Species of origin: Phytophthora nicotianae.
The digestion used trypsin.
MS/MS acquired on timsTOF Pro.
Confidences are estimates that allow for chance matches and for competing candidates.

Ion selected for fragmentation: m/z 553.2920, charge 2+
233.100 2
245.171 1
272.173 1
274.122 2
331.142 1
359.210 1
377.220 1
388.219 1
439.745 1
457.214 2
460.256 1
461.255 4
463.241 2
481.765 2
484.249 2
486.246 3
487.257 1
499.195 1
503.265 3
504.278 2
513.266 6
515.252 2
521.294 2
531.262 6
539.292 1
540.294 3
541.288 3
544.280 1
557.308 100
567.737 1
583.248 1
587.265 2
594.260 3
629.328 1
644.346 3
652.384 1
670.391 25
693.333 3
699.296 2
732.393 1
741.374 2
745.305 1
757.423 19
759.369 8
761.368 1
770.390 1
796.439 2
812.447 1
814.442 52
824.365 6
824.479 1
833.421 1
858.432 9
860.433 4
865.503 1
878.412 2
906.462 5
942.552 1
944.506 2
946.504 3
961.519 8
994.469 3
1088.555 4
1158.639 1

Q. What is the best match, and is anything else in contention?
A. GSFGSLPSTPR
Confidence: confident, 99%
Runners-up: none found

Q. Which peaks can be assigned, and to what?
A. 272.173 [y2], 460.256 [y4], 557.308 [y5], 670.391 [y6], 757.423 [y7], 814.442 [y8], 961.519 [y9], 539.292 [y5-H2O], 652.384 [y6-H2O], 796.439 [y8-H2O], 274.122 [b3-H2O], 331.142 [b4-H2O], 531.262 [b6-H2O], 544.280 [precursor-H2O++]